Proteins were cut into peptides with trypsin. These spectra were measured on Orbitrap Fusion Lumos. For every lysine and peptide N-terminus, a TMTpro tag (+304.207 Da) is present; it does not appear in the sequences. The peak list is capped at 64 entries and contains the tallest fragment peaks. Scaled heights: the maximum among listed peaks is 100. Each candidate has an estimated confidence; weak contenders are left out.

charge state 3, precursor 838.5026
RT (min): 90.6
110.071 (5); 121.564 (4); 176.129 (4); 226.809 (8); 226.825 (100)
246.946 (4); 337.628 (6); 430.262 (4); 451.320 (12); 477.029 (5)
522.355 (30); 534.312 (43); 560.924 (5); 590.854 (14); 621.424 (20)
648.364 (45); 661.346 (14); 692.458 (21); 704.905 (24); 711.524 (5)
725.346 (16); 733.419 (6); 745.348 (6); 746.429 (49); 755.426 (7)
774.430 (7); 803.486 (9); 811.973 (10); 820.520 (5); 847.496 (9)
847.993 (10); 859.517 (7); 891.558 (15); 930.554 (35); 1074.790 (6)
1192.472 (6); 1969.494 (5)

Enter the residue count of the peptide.
Residue count: 18.

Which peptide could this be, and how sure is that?
VVDQLAHIDLTLAQAVAK
Posterior probability: 0.99

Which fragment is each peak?
451.32 -> y1, 522.36 -> y2, 621.42 -> y3, 692.46 -> y4, 820.52 -> y5, 891.56 -> y6, 746.43 -> b4, 859.52 -> b5, 930.55 -> b6, 534.31 -> b7++, 590.85 -> b8++, 648.36 -> b9++, 704.91 -> b10++, 755.43 -> b11++, 811.97 -> b12++, 847.50 -> b13++, 803.49 -> y5-NH3, 110.07 -> imm. H, 847.99 -> b13++ isotope

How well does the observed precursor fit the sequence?
Referenced to the computed m/z of 838.5031, the error is -0.6 ppm.

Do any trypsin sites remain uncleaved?
None.